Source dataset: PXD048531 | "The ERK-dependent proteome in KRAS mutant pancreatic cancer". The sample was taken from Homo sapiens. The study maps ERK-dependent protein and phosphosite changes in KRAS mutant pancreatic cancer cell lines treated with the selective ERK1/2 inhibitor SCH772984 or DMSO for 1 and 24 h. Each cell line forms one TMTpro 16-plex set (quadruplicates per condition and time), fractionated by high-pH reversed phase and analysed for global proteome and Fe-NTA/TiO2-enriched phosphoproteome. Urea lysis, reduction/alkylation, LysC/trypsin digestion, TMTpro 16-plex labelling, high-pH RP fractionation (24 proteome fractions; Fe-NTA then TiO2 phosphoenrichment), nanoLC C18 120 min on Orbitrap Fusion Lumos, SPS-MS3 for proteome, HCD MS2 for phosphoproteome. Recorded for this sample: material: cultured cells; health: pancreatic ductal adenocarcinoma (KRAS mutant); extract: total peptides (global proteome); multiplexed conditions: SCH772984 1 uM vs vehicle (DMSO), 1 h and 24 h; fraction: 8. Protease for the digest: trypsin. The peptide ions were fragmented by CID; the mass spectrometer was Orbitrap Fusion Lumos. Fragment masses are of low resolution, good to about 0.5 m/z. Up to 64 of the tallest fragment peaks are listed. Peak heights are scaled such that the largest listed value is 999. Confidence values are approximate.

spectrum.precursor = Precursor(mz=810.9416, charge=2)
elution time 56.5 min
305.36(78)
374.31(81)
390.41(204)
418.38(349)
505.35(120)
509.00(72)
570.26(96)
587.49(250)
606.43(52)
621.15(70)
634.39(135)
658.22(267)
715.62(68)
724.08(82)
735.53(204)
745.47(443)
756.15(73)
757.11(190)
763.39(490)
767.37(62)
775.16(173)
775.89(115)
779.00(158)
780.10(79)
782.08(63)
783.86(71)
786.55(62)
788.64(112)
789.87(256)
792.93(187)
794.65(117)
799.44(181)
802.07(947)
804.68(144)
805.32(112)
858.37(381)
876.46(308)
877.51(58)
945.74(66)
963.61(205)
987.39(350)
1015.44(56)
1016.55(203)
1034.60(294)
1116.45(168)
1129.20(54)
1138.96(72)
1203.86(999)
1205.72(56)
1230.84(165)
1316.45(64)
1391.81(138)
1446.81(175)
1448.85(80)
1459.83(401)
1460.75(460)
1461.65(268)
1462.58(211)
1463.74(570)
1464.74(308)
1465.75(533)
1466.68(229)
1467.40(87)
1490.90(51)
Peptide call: (+304.21)-LSEEISAPVSER, probability 99%
Modified residues: a TMTpro tag on the N-terminus
Formula: C63[13C]7H118N16[15N]2O25
Theoretical neutral mass: 1619.8691 Da
Explained intensity: 53%
Bond coverage: 9 of 11
Source protein: Transmembrane protein 35B (TMEM35B, Q8NCS4)
Location: 24-35
Order taken from the database: P8-V9, S10-E11
Annotated peaks: 374.31: y3-NH3 | 390.41: a1 | 418.38: b1 | 505.35: b2 | 570.26: y5-NH3 | 587.49: y5 | 606.43: a3 | 634.39: b3 | 658.22: y6 | 735.53: a4 | 745.47: y7 | 763.39: b4 | 802.07: parent-H2O^2+ | 858.37: y8 | 876.46: b5 | 877.51: b5 isotope | 945.74: b6-H2O | 963.61: b6 | 987.39: y9 | 1016.55: b7-H2O | 1034.60: b7 | 1116.45: y10 | 1203.86: y11 | 1230.84: b9 | 1446.81: b11